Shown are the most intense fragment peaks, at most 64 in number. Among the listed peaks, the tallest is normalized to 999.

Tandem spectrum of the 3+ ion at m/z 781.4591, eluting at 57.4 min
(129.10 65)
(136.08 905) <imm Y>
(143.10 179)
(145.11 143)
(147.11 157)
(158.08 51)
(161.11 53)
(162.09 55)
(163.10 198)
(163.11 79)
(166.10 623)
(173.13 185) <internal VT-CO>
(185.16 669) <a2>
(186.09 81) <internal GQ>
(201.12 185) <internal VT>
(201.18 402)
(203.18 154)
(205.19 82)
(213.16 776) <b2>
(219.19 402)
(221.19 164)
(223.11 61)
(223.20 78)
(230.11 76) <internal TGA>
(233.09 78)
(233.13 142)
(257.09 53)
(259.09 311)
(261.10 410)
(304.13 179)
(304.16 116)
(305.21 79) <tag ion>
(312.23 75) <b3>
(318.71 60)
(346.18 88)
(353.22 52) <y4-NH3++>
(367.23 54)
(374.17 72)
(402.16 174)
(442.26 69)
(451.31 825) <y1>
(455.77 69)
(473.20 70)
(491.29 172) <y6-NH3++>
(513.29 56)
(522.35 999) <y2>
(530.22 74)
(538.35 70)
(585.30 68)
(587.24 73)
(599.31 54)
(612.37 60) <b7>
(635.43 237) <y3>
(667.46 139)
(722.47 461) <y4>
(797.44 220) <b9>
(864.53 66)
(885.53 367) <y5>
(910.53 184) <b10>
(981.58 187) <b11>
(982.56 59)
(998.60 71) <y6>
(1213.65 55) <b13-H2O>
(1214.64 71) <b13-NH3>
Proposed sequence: VLVTGAAGQIAYSLLYSIAK[+304.2054] 0.99
PTMs: an iTRAQ 8-plex tag on K20
Molecular formula: C102[13C]7H180N25[15N]O30
Protein match: Malate dehydrogenase (MDH, B2LRS9)
Position in protein: 7-26
Organism: Ctenopharyngodon idella

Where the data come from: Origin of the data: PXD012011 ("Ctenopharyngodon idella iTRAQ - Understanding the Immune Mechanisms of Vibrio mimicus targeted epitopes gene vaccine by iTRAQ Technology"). Sample species: Ctenopharyngodon idella. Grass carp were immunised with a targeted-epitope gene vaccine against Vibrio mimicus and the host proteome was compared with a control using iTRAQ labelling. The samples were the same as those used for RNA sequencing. Enzyme used for proteolysis: trypsin. Measurements were performed with Q Exactive as the instrument.